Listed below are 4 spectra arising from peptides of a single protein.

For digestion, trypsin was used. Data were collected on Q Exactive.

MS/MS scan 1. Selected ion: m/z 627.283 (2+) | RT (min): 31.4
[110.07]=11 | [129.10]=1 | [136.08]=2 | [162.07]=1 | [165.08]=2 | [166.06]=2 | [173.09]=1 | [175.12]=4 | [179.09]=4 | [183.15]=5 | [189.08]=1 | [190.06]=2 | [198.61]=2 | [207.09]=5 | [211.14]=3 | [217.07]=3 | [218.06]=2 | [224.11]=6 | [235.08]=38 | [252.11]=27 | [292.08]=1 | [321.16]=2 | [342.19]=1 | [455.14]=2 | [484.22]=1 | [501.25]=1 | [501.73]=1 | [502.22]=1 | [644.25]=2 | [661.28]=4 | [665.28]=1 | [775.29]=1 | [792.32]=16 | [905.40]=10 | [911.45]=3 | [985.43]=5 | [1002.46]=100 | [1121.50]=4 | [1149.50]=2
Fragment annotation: 110.07 = immonium H, 136.08 = immonium Y, 175.12 = y1+, 183.15 = internal-PI-CO, 211.14 = internal-PI, 224.11 = a2+, 235.08 = b2-NH3+, 252.11 = b2+, 292.08 = internal-MC[+57.0215], 321.16 = y2-NH3+, 342.19 = internal-PIM, 455.14 = internal-MC[+57.0215]Y, 484.22 = y3-NH3+, 501.25 = y3+, 501.73 = y7++, 502.22 = internal-PIMC[+57.0215], 644.25 = y4-NH3+, 661.28 = y4+, 665.28 = internal-PIMC[+57.0215]Y, 775.29 = y5-NH3+, 792.32 = y5+, 905.40 = y6+, 985.43 = y7-NH3+, 1002.46 = y7+
First choice: NHPIMC[+57.0215]YYR (near certain, 99%)

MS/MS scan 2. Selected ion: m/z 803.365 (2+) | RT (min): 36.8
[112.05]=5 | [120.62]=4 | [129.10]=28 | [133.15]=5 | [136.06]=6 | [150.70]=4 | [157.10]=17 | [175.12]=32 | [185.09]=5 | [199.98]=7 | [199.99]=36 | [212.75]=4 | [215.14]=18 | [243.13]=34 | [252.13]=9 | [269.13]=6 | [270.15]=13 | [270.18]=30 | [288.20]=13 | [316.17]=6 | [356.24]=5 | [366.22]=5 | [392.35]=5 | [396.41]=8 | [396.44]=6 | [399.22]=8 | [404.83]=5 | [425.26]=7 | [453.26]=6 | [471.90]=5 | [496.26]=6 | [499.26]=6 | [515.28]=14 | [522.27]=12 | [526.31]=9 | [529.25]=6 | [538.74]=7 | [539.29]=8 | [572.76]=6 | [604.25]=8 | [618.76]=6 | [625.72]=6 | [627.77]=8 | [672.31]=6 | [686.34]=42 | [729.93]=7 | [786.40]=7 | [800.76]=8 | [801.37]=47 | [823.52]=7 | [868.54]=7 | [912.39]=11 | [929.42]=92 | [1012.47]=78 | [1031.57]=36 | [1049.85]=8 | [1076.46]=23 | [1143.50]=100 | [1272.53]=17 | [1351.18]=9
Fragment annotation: 129.10 = a2+, 157.10 = b2+, 175.12 = y1+, 270.18 = b3+, 288.20 = y2+, 399.22 = b4+, 425.26 = y3+, 526.31 = y4+, 538.74 = y8++, 604.25 = y9++, 686.34 = y5+, 801.37 = y6+, 912.39 = y7-NH3+, 929.42 = y7+, 1012.47 = y8-CH4SO+, 1076.46 = y8+, 1143.50 = y9-CH4SO+
First choice: GVLEMM[+15.9949]QDC[+57.0215]THIR (near certain, 99%)

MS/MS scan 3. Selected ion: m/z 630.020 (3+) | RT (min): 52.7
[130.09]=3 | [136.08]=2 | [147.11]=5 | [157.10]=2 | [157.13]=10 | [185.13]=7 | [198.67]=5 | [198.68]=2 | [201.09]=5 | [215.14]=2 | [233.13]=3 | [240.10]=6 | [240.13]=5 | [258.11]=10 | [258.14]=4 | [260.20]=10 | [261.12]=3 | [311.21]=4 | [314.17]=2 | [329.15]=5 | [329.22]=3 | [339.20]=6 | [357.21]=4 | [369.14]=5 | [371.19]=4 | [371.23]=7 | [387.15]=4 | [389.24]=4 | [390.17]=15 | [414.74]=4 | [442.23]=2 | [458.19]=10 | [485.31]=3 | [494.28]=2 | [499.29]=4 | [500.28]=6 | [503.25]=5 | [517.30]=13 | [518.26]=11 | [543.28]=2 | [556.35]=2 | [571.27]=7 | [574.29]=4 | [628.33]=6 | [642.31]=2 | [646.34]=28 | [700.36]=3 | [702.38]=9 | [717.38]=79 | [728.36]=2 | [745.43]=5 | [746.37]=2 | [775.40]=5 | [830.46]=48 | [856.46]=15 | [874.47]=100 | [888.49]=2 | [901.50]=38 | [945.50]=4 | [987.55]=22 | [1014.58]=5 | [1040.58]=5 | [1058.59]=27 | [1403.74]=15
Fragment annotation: 130.09 = y1-NH3+, 136.08 = immonium Y, 147.11 = y1+, 157.10 = b2+, 157.13 = internal-IA-CO, 185.13 = internal-IA, 201.09 = internal-AE, 233.13 = internal-PY-CO, 240.10 = internal-EQ-H2O, 240.13 = b3-H2O+, 258.11 = internal-EQ, 258.14 = b3+, 260.20 = y2+, 261.12 = internal-PY, 314.17 = internal-EIA, 329.15 = internal-AEQ, 329.22 = a4+, 339.20 = b4-H2O+, 357.21 = b4+, 369.14 = internal-EQE-H2O, 371.19 = internal-QEL, 371.23 = y3-H2O+, 387.15 = internal-EQE, 389.24 = y3+, 390.17 = internal-PYE, 442.23 = internal-LAEQ, 458.19 = internal-AEQE, 485.31 = b5+, 494.28 = b9++, 499.29 = y4-H2O+, 500.28 = y4-NH3+, 503.25 = internal-PYEI, 517.30 = y4+, 518.26 = internal-KPYE, 574.29 = internal-PYEIA, 628.33 = y5-H2O+, 646.34 = y5+, 717.38 = y6+, 745.43 = b7+, 830.46 = y7+, 856.46 = b8-H2O+, 874.47 = b8+, 901.50 = y8+, 987.55 = b9+, 1014.58 = y9+, 1040.58 = b10-H2O+, 1058.59 = b10+, 1403.74 = y12+
First choice: VGTVKPYEIALAEQELK (near certain, 99%)

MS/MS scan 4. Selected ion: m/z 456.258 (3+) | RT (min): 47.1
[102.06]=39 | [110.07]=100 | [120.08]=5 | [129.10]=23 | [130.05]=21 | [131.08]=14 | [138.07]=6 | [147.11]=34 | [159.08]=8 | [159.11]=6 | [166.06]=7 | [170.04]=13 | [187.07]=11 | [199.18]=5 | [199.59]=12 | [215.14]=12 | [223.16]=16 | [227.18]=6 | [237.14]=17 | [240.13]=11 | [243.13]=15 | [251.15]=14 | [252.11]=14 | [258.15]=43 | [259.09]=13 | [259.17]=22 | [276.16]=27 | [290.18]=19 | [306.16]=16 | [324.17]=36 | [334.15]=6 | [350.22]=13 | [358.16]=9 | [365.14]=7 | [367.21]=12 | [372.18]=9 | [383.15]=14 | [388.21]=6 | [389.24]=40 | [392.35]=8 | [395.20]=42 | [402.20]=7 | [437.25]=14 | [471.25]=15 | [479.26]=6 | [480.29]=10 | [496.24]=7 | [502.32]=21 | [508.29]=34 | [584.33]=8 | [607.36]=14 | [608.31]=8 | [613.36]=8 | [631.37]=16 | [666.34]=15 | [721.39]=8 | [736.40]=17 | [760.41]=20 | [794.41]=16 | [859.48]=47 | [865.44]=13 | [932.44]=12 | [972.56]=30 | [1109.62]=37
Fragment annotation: 102.06 = immonium E, 110.07 = immonium H, 129.10 = y1-H2O+, 131.08 = a2+, 147.11 = y1+, 159.08 = b2+, 199.18 = internal-II-CO, 215.14 = internal-EI-CO, 223.16 = internal-HI-CO, 227.18 = internal-II, 237.14 = internal-VH, 240.13 = b3-H2O+, 243.13 = internal-EI, 251.15 = internal-HI, 258.15 = b3+, 259.09 = internal-EE, 276.16 = y2+, 306.16 = internal-SVH-H2O, 324.17 = internal-SVH, 350.22 = internal-VHI, 358.16 = internal-VEE, 367.21 = a4+, 372.18 = internal-EEI, 389.24 = y3+, 395.20 = b4+, 437.25 = internal-SVHI, 471.25 = internal-IVEE, 479.26 = internal-HIVE, 480.29 = a5+, 502.32 = y4+, 508.29 = b5+, 607.36 = b6+, 613.36 = y5-H2O+, 631.37 = y5+, 736.40 = b7+, 760.41 = y6+, 859.48 = y7+, 865.44 = b8+, 972.56 = y8+, 1109.62 = y9+
First choice: ASVHIVEEIIEK (near certain, 99%)

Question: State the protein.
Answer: DUF1858 domain-containing protein (FUT82_08660, A0A0B7GPE6, Treponema phagedenis).

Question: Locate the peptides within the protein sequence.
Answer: VGTVKPYEIALAEQELK (44-60), NHPIMCYYR (93-101), ASVHIVEEIIEK (340-351), GVLEMMQDCTHIR (387-399).

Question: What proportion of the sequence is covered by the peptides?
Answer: 51 of 510 residues; coverage 10%.